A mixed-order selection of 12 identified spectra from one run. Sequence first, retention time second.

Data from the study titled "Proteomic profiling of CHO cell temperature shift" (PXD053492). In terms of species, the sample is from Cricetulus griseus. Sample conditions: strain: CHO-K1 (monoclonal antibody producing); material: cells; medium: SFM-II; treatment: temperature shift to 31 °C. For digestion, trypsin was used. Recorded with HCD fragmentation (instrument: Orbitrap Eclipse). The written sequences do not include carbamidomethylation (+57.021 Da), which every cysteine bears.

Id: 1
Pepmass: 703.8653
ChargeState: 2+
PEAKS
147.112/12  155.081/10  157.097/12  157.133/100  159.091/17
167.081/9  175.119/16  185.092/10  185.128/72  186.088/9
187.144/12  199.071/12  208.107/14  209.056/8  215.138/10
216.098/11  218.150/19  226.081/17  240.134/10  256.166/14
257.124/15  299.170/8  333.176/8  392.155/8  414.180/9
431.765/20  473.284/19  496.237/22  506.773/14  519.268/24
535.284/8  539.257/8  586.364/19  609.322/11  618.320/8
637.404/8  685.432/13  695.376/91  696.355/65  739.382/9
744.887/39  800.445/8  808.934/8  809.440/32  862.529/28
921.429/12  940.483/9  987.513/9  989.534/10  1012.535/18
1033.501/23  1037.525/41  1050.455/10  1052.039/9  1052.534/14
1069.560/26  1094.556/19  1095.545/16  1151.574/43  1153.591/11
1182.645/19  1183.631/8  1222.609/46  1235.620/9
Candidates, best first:
* ALAGGPMISIYDAK (99%)
Peak assignments: y1 147.112; internal GP 155.081; a2 157.133; b2 185.128; internal AGG 186.088; y2 218.150; b3 256.166; internal LAGG 299.170; y3 333.176; y4 496.237; y9++ 519.268; y5 609.322; y6 696.355; y7 809.440; y8 940.483; y9 1037.525; y10 1094.556; y11 1151.574; y12 1222.609
Eluted at 85.5 min

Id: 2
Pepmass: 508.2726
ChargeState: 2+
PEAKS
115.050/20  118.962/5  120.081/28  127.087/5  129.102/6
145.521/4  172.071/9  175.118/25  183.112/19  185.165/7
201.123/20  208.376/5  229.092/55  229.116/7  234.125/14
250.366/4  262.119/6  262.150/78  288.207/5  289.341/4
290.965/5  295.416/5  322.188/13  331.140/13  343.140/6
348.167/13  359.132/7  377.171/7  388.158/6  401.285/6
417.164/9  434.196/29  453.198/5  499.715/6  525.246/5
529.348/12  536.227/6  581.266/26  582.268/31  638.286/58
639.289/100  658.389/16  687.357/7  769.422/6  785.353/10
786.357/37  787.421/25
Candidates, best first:
* EVEEQLIR (99%)
Peak assignments: y1 175.118; a2 201.123; b2 229.116; y2 288.207; y3 401.285; y4 529.348; y5 658.389; y6-H2O 769.422; y6 787.421
Probably mixed in: GGNFGFGDSR, charge 2, m/z 507.22; its peaks: b2 115.050; b3 229.092; y2 262.150; y4 434.196; y5 581.266; y6 638.286; y7 785.353
Eluted at 50.7 min

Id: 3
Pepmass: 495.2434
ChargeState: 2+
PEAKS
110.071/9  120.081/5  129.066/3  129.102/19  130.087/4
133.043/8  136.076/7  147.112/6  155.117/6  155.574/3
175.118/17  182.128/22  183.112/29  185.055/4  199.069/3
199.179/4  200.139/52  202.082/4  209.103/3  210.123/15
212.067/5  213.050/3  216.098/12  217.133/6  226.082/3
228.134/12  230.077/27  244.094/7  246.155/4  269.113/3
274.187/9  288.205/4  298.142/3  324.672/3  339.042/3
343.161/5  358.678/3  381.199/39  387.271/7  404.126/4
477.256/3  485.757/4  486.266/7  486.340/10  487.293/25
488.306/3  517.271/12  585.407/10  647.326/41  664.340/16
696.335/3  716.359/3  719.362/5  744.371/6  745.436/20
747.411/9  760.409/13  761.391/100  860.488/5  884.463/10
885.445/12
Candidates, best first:
* DNICGALAR (99%)
Peak assignments: C(cam) immonium 133.043; y1 175.118; a2 202.082; b2-H2O 212.067; b2-NH3 213.050; b2 230.077; y2 246.155; b3 343.161; y5 487.293; y6 647.326; y7 760.409
Eluted at 50.1 min

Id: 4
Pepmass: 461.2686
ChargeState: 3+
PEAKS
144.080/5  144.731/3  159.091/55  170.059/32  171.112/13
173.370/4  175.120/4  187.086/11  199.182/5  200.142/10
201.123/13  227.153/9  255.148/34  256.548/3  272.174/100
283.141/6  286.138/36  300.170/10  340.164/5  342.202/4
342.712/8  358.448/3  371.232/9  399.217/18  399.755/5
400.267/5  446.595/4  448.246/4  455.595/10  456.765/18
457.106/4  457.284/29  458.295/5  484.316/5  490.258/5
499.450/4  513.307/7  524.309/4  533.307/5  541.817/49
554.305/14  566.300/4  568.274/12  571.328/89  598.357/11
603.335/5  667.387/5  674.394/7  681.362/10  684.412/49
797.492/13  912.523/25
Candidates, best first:
* WIGLDLINGKPR (99%)
Peak assignments: W immonium 159.091; internal IG 171.112; y1 175.120; y2-NH3 255.148; y2 272.174; internal GLD 286.138; b2 300.170; internal LDL 342.202; y6++ 342.712; y3 400.267; y8-NH3++ 448.246; p-NH3+++ 455.595; y8++ 456.765; y4 457.284; y9++ 513.307; y10-NH3++ 533.307; y10++ 541.817; y5-NH3 554.305; y5 571.328; y11++ 598.357; y6-NH3 667.387; y6 684.412; y7 797.492; y8 912.523
Eluted at 87.4 min

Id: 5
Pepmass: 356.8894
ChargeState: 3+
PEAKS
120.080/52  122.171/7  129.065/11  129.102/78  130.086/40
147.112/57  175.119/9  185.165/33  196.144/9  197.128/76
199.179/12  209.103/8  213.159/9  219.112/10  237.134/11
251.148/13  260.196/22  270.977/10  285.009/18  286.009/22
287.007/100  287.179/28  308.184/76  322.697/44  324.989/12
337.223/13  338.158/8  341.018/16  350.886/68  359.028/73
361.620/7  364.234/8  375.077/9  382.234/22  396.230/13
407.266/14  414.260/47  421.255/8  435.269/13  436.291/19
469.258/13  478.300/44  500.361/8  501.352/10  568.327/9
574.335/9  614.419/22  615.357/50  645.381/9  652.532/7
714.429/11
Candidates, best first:
* QLLVHAFIK (99%)
Peak assignments: F immonium 120.080; y1-H2O 129.102; y1-NH3 130.086; y1 147.112; internal LV-CO 185.165; internal HA 209.103; internal LV 213.159; internal AF 219.112; internal VH 237.134; y2 260.196; b5-H2O++ 287.179; y5++ 308.184; b6-H2O++ 322.697; b3-H2O 337.223; p-H2O+++ 350.886; b7-H2O++ 396.230; y3 407.266; y7++ 414.260; internal LVHA 421.255; b4-H2O 436.291; internal HAFI 469.258; y4 478.300; b5-NH3 574.335; y5 615.357; y6 714.429
Eluted at 65.4 min

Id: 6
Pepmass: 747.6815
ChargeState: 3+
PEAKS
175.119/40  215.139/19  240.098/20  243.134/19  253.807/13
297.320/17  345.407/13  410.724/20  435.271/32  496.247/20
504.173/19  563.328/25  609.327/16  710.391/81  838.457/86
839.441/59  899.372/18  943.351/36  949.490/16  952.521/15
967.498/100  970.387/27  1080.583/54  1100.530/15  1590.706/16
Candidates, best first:
* MENEFYEFALEQFQFIR (99%)
Peak assignments: y1 175.119; internal LE-CO 215.139; internal LE 243.134; y3 435.271; b4 504.173; y4 563.328; y5 710.391; y6 838.457; b7 943.351; y7-H2O 949.490; y7 967.498; y8 1080.583
Eluted at 136.9 min

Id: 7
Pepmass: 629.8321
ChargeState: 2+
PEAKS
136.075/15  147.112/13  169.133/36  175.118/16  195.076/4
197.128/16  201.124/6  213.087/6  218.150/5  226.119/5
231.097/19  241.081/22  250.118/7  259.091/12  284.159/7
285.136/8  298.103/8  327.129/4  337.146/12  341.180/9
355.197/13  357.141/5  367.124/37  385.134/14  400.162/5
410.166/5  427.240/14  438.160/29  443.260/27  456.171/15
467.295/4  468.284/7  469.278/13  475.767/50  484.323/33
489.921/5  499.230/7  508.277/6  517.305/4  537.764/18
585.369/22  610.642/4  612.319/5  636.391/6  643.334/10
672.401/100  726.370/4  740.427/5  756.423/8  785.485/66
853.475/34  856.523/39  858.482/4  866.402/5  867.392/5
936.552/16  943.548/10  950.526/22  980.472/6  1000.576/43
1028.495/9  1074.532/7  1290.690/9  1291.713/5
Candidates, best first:
* EEGSALSTPIVR (99%)
Peak assignments: y1 175.118; internal LS 201.124; a2 231.097; b2-H2O 241.081; b2 259.091; b3-H2O 298.103; b4-H2O 385.134; b5-H2O 456.171; y4-NH3 467.295; y4 484.323; y5 585.369; y6 672.401; y7 785.485; y8 856.523; y9 943.548; y10 1000.576
Eluted at 60.1 min

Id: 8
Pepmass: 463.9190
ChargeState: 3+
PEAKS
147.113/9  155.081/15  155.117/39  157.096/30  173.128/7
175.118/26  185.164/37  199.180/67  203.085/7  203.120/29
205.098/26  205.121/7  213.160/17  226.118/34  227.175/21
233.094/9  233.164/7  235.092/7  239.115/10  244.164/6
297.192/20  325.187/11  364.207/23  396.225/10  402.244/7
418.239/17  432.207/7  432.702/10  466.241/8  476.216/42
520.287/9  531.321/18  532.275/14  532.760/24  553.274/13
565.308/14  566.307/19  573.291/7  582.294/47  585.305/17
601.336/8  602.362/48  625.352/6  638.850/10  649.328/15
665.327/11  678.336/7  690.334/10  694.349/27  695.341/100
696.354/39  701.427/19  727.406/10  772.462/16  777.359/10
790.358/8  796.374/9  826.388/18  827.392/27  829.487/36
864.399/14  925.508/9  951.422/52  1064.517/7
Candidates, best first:
* IIVLSSSHSYQR (99%)
Peak assignments: y1 175.118; a2 199.180; b2 227.175; y7++ 432.702; y3 466.241; y8++ 476.216; y9++ 532.760; y4 553.274; y10-H2O++ 573.291; y10++ 582.294; y5 690.334; y6 777.359; y7 864.399; y8 951.422; y9 1064.517
Eluted at 45.7 min

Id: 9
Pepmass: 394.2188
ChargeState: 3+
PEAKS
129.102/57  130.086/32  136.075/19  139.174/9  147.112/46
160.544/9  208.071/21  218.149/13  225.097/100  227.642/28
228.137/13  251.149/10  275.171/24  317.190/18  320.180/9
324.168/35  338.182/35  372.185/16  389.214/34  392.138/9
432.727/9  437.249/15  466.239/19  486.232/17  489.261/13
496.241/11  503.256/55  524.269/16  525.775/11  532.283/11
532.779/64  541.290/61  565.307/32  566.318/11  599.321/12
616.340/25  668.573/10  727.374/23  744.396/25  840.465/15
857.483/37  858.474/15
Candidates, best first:
* VSHLQLNNGAK (99%)
Peak assignments: y1-H2O 129.102; y1-NH3 130.086; y1 147.112; y2 218.149; internal SH 225.097; internal HL 251.149; y3 275.171; b3 324.168; internal SHL 338.182; y4-NH3 372.185; y4 389.214; b4 437.249; internal SHLQ 466.239; y5-NH3 486.232; y9-NH3++ 489.261; y5 503.256; y10-H2O++ 532.283; y10-NH3++ 532.779; y10++ 541.290; b5 565.307; y6 616.340; y7-NH3 727.374; y7 744.396; y8 857.483
Eluted at 24.5 min

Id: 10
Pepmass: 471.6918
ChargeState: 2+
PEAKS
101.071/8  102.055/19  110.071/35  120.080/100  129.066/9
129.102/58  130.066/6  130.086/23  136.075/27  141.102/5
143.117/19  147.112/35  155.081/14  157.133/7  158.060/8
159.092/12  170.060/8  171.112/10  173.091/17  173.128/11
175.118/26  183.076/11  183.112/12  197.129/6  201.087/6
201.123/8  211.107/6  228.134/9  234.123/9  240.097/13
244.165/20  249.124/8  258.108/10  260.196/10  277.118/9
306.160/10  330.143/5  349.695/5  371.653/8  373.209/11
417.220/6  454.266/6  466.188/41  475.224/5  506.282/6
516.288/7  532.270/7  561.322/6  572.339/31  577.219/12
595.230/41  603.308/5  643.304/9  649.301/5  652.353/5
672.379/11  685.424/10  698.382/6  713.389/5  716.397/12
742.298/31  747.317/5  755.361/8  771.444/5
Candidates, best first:
* EAFECMR (99%)
Peak assignments: a1 102.055; F immonium 120.080; a2 173.091; y1 175.118; b2-H2O 183.076; b2 201.087; y2 306.160; b3-H2O 330.143; y5++ 371.653; y3 466.188; y4-H2O 577.219; y4 595.230; y5 742.298
Eluted at 43.3 min

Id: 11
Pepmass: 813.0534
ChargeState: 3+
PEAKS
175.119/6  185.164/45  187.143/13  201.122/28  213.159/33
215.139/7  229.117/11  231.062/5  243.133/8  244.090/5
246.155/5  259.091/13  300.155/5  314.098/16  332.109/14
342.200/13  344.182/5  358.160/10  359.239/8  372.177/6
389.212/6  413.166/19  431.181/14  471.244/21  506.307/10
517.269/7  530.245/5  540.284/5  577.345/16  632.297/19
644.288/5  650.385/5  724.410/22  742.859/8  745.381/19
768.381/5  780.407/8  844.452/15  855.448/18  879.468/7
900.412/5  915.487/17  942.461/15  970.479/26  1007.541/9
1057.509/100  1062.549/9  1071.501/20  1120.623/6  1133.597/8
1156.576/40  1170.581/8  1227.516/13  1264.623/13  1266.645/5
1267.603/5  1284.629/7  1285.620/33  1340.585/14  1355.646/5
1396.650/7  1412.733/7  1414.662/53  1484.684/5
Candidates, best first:
* DDTVVATENEVMAFAVLDQNQK (99%)
Peak assignments: b2 231.062; b3-H2O 314.098; b3 332.109; y3 389.212; b4-H2O 413.166; b4 431.181; y4 517.269; b5 530.245; y5 632.297; y6 745.381; y7 844.452; y8 915.487; y9 1062.549; y10 1133.597; y11 1264.623
Probably mixed in: VIEEVSDMFAFIAR, charge 2, m/z 813.91; its peaks: y1 175.119; b2 213.159; y2 246.155; b3 342.200; y3 359.239; b4 471.244; y4 506.307; y5 577.345; y6 724.410; y7 855.448; y8 970.479; y9 1057.509; y10 1156.576; y11 1285.620; y12 1414.662
Eluted at 128.5 min

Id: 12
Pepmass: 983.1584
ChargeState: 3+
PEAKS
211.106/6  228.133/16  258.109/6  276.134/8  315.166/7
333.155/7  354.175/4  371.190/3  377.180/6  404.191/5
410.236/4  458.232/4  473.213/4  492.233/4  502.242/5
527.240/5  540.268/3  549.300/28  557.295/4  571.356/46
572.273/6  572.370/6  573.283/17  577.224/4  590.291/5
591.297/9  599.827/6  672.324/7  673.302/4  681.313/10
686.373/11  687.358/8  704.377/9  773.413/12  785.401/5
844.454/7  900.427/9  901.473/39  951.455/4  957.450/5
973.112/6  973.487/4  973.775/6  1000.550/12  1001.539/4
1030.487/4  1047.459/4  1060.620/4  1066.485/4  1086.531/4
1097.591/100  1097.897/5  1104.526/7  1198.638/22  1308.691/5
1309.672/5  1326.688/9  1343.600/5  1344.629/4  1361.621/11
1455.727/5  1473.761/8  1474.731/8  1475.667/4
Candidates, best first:
* VQSLEDLDGFQELFQTPVGASDPVTVR (99%)
Peak assignments: b2-NH3 211.106; b2 228.133; internal QE 258.109; internal FQ 276.134; b3 315.166; internal GFQ 333.155; internal QEL 371.190; internal FQT 377.180; b4-H2O 410.236; b5-NH3 540.268; y11++ 549.300; b5 557.295; y5 571.356; y12++ 599.827; b6 672.324; y6 686.373; y7 773.413; b7 785.401; y8 844.454; b8 900.427; y9 901.473; b9 957.450; y10 1000.550; b10-H2O 1086.531; y11 1097.591; b10 1104.526; y12 1198.638; y13-H2O 1308.691; y13-NH3 1309.672; y13 1326.688; b12-H2O 1343.600; b12 1361.621; y14 1473.761; b13 1474.731
Eluted at 133.2 min